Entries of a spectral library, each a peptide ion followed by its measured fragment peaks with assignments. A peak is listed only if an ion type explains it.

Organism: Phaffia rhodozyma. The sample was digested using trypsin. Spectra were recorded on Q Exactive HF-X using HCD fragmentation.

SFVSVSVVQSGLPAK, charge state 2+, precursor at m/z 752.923
BEGIN PEAKS
1. 120.081 40 [immonium F]
2. 129.102 22 [y1-H2O]
3. 147.113 26 [y1]
4. 201.123 23 [y2-NH3]
5. 207.113 60 [a2]
6. 235.108 100 [b2]
7. 268.165 13 [internal GLP]
8. 315.202 100 [y3]
9. 316.166 12 [b3-H2O]
10. 334.176 26 [b3]
11. 355.197 14 [internal SGLP]
12. 403.198 52 [b4-H2O]
13. 421.207 11 [b4]
14. 502.265 13 [b5-H2O]
15. 572.340 20 [y6]
16. 589.298 12 [b6-H2O]
17. 799.468 45 [y8]
18. 898.529 15 [y9]
19. 985.567 58 [y10]
20. 1084.633 17 [y11]
21. 1171.669 35 [y12]
END PEAKS
Estimated confidence: firm, 99%

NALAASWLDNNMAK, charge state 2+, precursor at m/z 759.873
BEGIN PEAKS
1. 129.102 9 [y1-H2O]
2. 147.113 7 [y1]
3. 157.133 6 [internal AL-CO]
4. 158.092 38 [a2]
5. 185.128 15 [internal AL]
6. 186.087 70 [b2]
7. 200.139 7 [y2-H2O]
8. 218.150 8 [y2]
9. 256.165 8 [internal ALA]
10. 271.176 20 [a3]
11. 281.161 12 [b3-H2O]
12. 282.145 19 [b3-NH3]
13. 299.171 100 [b3]
14. 349.190 6 [y3]
15. 353.181 11 [b4-NH3]
16. 370.208 28 [b4]
17. 441.245 7 [b5]
18. 463.233 10 [y4]
19. 577.276 24 [y5]
20. 692.303 31 [y6]
21. 805.387 38 [y7]
22. 991.466 29 [y8]
23. 1078.498 48 [y9]
24. 1149.536 49 [y10]
25. 1203.552 6 [y11-NH3]
26. 1220.572 56 [y11]
27. 1333.656 10 [y12]
END PEAKS
Estimated confidence: firm, 99%

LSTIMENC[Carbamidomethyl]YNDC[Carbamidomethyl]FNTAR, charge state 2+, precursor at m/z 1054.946
BEGIN PEAKS
1. 175.119 20 [y1]
2. 183.113 4 [b2-H2O]
3. 187.144 18 [internal TI-CO]
4. 197.128 5 [internal TI-H2O]
5. 201.123 6 [b2]
6. 215.139 12 [internal TI]
7. 217.137 8 [internal IM-CO]
8. 245.132 8 [internal IM]
9. 246.156 18 [y2]
10. 261.090 15 [internal ME]
11. 275.080 5 [internal NC[Carbamidomethyl]]
12. 284.160 100 [b3-H2O]
13. 302.171 32 [b3]
14. 347.203 20 [y3]
15. 374.174 8 [internal IME]
16. 375.133 8 [internal MEN]
17. 387.259 13 [a4]
18. 397.244 22 [b4-H2O]
19. 415.253 11 [b4]
20. 433.210 7 [internal STIM]
21. 461.247 25 [y4]
22. 528.285 5 [b5-H2O]
23. 608.315 16 [y5]
24. 768.345 38 [y6]
25. 883.372 21 [y7]
26. 980.388 5 [y8-NH3]
27. 997.416 38 [y8]
28. 1143.452 4 [y9-NH3]
29. 1160.478 34 [y9]
30. 1303.485 4 [y10-NH3]
31. 1320.507 27 [y10]
32. 1417.524 5 [y11-NH3]
33. 1418.526 6 [y11-NH3+i]
34. 1434.554 40 [y11]
35. 1545.578 6 [y12-H2O]
36. 1546.572 11 [y12-NH3]
37. 1563.592 32 [y12]
38. 1677.595 6 [y13-NH3]
39. 1694.636 27 [y13]
40. 1695.639 37 [y13+i]
END PEAKS
Estimated confidence: firm, 99%